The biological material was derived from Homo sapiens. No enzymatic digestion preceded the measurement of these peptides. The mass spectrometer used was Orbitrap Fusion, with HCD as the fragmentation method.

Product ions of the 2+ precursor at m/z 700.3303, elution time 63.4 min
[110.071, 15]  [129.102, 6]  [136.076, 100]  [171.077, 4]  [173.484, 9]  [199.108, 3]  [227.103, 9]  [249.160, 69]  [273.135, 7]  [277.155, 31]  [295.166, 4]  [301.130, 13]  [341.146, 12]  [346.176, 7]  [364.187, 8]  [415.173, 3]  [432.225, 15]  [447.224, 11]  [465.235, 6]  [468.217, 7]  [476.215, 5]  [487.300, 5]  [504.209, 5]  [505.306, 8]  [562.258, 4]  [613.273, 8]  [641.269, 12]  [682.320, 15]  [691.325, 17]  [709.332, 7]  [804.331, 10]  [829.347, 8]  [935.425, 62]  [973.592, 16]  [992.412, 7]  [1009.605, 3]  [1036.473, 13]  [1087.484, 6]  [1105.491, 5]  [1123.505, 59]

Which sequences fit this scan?
1. YLSTPENYHYL - 99%

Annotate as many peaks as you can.
110.071  immonium H
136.076  immonium Y
199.108  TP internal
227.103  PE internal
249.160  a2
273.135  YH-CO internal
277.155  b2
295.166  y2
301.130  YH internal
341.146  PEN internal
346.176  b3-H2O
364.187  b3
415.173  NYH internal
432.225  y3
447.224  b4-H2O
465.235  b4
468.217  y7++
504.209  PENY internal
562.258  y9++
641.269  PENYH internal
691.325  b6
709.332  y5
804.331  PENYHY internal
935.425  y7
1036.473  y8
1087.484  b9-H2O
1105.491  b9
1123.505  y9

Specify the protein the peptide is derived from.
Unconventional myosin-X (MYO10, Q9HD67), residues 279 to 289.

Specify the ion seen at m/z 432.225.
The ion at m/z 432.225 is y3, corresponding to the last 3 residues (HYL), charge 1+.

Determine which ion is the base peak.
That's immonium Y at m/z 136.076, in other words the immonium ion of tyrosine.

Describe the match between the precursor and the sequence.
The calculated m/z comes out at 700.3301, for an error of +0.3 ppm.